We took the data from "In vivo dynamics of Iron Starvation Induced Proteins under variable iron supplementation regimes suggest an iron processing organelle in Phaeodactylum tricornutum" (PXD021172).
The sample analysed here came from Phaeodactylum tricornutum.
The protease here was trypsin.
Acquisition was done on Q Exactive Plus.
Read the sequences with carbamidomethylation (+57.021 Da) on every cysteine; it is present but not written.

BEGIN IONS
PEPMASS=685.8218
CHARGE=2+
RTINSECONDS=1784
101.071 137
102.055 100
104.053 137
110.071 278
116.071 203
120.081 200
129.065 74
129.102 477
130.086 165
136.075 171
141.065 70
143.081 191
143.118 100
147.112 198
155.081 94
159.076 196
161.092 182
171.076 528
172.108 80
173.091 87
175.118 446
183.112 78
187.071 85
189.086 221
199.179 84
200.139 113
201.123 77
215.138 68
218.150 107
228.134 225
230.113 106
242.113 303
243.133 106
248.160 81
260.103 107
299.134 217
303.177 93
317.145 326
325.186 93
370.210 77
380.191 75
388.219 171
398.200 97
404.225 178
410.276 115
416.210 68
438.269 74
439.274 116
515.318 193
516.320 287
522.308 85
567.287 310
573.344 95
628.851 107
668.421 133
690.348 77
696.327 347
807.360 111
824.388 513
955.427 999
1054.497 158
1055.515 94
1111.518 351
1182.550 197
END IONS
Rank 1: STAGVMQEYTQR
Confidence: high
PTMs: none | Formula: C56H91N17O21S | Monoisotopic mass: 1369.6296 Da | Share of listed intensity explained: 61% | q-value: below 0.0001 | Protein match: Proteasome alpha-type subunits domain-containing protein (PHATRDRAFT_49897, B7GC84) | Position in protein: 113-124 | Species: Phaeodactylum tricornutum | Residues the ladder does not order: S1-T2
Peak identities:
  101.071 Imm-Q
  102.055 Imm-E
  104.053 Imm-M
  129.065 int AG
  136.075 Imm-Y
  155.081 int TA-H2O
  161.092 a2
  171.076 b2-H2O
  173.091 int TA
  175.118 y1
  189.086 b2
  228.134 int AGV
  230.113 int TQ
  242.113 b3-H2O
  260.103 int MQ
  299.134 b4-H2O
  303.177 y2
  317.145 b4
  388.219 a5
  398.200 b5-H2O
  404.225 y3
  416.210 b5
  567.287 y4
  696.327 y5
  807.360 y6-NH3
  824.388 y6
  955.427 y7
  1054.497 y8
  1111.518 y9
  1182.550 y10